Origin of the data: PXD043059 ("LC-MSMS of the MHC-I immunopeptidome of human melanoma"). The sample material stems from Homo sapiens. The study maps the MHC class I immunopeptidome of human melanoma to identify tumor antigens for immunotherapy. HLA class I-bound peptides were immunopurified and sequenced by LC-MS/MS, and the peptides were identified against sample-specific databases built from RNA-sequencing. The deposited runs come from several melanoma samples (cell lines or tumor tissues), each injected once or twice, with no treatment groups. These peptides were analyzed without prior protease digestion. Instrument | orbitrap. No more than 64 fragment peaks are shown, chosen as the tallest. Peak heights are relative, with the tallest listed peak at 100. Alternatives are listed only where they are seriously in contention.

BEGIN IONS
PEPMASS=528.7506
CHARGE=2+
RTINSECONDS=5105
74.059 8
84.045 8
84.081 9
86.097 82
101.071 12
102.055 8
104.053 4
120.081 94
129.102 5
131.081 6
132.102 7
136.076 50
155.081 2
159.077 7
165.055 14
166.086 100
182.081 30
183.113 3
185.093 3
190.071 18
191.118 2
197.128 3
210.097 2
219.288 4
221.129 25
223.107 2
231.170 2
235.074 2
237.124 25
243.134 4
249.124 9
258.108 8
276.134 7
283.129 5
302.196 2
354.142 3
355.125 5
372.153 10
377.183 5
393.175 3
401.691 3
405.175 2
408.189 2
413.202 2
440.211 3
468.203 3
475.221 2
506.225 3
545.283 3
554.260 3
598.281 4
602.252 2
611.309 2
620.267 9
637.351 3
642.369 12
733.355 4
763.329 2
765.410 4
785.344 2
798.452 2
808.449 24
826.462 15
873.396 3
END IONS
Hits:
* TFQENLSAF [very likely, 90%]
Mods: none
Formula: C48H69N11O16
Calculated monoisotopic mass: 1055.4924 Da
Share of listed intensity explained: 61%
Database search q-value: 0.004
Source protein: E3 ubiquitin-protein ligase SHPRH (SHPRH, Q149N8)
Residues: 1563-1571
Organism: Homo sapiens
Annotated peaks: 166.086 = y1+, 120.081 = imm. F, 86.097 = imm. L/I, 237.124 = y2+, 221.129 = a2+, 101.071 = imm. Q, 372.153 = internal QEN, 249.124 = b2+, 620.267 = b5+, 74.059 = a1+, 258.108 = internal QE, 102.055 = imm. E, 84.045 = imm. E-H2O, 159.077 = internal SA, 276.134 = internal FQ, 131.081 = internal SA-CO, 377.183 = b3+, 733.355 = b6+, 506.225 = b4+, 354.142 = internal QEN-H2O, 405.175 = internal FQE, 602.252 = b5-H2O+